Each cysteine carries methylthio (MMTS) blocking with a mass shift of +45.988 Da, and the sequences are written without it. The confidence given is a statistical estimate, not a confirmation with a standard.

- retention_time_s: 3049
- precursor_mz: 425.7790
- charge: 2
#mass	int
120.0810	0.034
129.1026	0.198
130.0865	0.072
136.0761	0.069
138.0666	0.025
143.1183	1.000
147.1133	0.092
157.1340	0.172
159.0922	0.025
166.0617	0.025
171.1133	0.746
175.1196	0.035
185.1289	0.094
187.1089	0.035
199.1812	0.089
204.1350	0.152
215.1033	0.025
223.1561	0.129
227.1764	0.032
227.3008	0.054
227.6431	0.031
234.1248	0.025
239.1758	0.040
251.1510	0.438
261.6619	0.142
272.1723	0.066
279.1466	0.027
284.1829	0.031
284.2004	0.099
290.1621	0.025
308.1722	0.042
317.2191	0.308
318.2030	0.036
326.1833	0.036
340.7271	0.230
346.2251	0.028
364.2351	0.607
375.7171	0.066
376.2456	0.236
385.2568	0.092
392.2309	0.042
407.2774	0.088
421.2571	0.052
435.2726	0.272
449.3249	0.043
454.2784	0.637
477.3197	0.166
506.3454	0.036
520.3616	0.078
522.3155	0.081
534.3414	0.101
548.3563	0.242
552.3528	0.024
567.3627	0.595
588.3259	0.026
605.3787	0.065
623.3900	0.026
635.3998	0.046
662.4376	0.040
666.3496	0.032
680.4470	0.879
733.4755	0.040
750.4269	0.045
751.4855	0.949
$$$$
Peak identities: y1 +K = 147.11, y2 +G = 204.14, y3 +L = 317.22, y4 +H = 454.28, y4++ = 227.64, y5 +L = 567.36, y5++ = 284.18, y6 +L = 680.45, y6++ = 340.73, y7 +A = 751.49, y7++ = 376.25, b2 +VA = 171.11, b3 +L = 284.20, b5 +LH = 534.34, y1-H2O = 129.10, y1-NH3 = 130.09, y2-NH3 = 187.11, a2 = 143.12, a5 = 506.35, internal AL-CO = 157.13, internal AL = 185.13, internal LL-CO = 199.18, internal LH-CO = 223.16, internal LL = 227.18, internal LH = 251.15, internal HLG = 308.17, internal LLH = 364.24, internal LHLG = 421.26, internal ALLH = 435.27, internal LLHL = 477.32
Match: VALLHLGK (0.99)
Explained intensity: 83%; Bond coverage: 7 of 7; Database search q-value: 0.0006; Measured neutral mass: 849.543 Da; Order taken from the database: none

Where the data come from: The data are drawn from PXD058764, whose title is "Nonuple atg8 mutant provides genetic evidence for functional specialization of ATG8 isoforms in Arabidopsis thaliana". The analysed material came from Arabidopsis thaliana. The sample: strain: Col-0; material: seedlings, 7-day-old; extract: streptavidin pull-down of biotinylated proteins, on-bead trypsin digest. The proteins were cleaved with trypsin. Mass spectrometer: Orbitrap Exploris 480. Fragmentation method: HCD.